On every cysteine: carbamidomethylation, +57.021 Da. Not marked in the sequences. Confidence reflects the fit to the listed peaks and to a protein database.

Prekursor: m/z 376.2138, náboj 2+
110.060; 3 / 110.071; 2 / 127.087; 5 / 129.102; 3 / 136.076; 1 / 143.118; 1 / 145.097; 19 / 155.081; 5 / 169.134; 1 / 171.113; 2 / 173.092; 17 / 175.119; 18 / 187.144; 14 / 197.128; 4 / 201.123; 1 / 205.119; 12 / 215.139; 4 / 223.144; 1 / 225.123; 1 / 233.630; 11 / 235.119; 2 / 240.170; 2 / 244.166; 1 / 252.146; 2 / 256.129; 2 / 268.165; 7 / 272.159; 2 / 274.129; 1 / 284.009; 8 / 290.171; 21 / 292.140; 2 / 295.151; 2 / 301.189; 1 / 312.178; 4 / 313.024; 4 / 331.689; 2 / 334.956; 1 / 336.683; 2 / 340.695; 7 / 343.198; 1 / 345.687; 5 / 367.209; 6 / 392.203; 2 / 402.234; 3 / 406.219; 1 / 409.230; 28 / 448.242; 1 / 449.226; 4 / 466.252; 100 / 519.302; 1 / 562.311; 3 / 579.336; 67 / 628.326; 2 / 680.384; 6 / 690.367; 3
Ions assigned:
y1	175.119
y2	312.178
y3	409.230
y4	466.252
y4 2+	233.630
y5	579.336
y5 2+	290.171
y6	680.384
y6 2+	340.695
b2	173.092
b4	343.198
y2-NH3	295.151
y3-NH3	392.203
y4-H2O	448.242
y4-NH3	449.226
y5-NH3	562.311
y6-H2O 2+	331.689
b2-H2O	155.081
b3-H2O	268.165
a2	145.097
parent-H2O 2+	367.209
LG-CO internal	143.118
LG internal	171.113
TL-CO internal	187.144
TL-H2O internal	197.128
TL internal	215.139
PH internal	235.119
TLG internal	272.159
GPH internal	292.140
immonium H	110.071
Candidates, best first:
1. ATLGPHR (confidence 0.99)
Chemical formula: C32H54N12O9; Monoisotopic mass: 750.4137 Da; Source protein: Breast cancer metastasis-suppressor 1-like protein (BRMS1L, Q5PSV4); Protein positions: 232-238

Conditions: Source species: Homo sapiens. Note that fragmentation was by HCD.